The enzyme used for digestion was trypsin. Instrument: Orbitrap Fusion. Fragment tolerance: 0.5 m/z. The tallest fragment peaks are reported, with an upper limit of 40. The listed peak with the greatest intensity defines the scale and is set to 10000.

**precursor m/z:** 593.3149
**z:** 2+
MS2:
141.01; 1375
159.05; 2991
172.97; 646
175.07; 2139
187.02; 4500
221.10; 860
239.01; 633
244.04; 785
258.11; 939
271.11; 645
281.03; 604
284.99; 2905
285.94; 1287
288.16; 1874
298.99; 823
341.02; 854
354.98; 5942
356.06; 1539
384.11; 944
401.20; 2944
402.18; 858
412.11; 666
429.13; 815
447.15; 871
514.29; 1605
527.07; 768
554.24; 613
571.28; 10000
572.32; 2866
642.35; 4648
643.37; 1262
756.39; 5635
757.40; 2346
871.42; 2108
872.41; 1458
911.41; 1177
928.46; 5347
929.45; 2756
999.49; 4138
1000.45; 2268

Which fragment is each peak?
175.07 → y1
288.16 → y2
402.18 → y3
572.32 → y5
928.46 → y8
999.49 → y9
187.02 → b2
258.11 → b3
271.11 → y2-17
384.11 → y3-18
554.24 → y5-18
911.41 → y8-17
159.05 → a2
756.39 → a8
929.45 → y8+i
1000.45 → y9+i

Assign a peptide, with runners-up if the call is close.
{"DAAENLGINLR": "99%"}

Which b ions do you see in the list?
b2 and b3.

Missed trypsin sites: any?
No.

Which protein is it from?
Glycine dehydrogenase (decarboxylating) (gcvP, Q10UY1), residues 423 to 433.